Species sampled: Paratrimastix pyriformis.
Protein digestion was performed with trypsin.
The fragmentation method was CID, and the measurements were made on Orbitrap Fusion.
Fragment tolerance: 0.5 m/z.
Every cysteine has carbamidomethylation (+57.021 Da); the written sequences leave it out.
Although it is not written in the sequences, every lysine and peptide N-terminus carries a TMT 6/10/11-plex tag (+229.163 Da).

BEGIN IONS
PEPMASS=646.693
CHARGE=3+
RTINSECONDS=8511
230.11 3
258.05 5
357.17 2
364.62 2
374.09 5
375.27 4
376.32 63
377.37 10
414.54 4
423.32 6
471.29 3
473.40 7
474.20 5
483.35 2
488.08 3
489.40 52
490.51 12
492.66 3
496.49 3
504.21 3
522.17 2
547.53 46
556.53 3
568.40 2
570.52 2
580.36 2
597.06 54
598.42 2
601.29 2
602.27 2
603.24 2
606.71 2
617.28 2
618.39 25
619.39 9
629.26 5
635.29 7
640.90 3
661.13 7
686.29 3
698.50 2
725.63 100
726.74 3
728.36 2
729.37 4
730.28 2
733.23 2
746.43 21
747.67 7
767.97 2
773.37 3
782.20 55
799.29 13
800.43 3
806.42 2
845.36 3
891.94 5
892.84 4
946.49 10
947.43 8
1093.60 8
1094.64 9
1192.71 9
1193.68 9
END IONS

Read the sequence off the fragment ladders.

A precursor at m/z 646.693 with charge 3+ means a neutral mass of 1937.057 Da.

y series (read from the C-terminus; start 19.018, water plus a proton):
y1 376.32: +357.30 = K(+229.16)
y2 489.40: +113.08 = L/I
y3 618.39: +128.99 = E
y4 746.43: +128.04 = Q
Interval from the last y ion to the full peptide (MH+): 1191.63 = residues left unassigned

b ions, from the N-terminus, starting at a proton (1.007):
b? 686.29: +685.28 = a gap consistent with K(+229.16) + V, after taking off the terminal +229.16
b? 799.29: +113.00 = L/I
b? 946.49: +147.20 = F
b? 1093.60: +147.11 = F
b? 1192.71: +99.11 = V

Sequence with mass gaps: {685.28}LFFVQELK. I and L are not distinguished.

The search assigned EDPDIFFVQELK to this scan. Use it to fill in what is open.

[+229.1629]-EDPD weighs 685.312, for the gap of 685.28.
The whole peptide comes to 1937.055 Da, against 1937.057 measured.

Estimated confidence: firm
Identified fragments:
ion	m/z
b10++	725.63
y1	376.32
b11++	782.20
b8++	597.06
y2	489.40
b7++	547.53
y3	618.39
y4	746.43
b5	799.29
y2 iso1	490.51
y1 iso1	377.37
b6	946.49
y3 iso1	619.39
b8	1192.71
b7	1093.60
y5++	423.32
b5 iso1	800.43
b4	686.29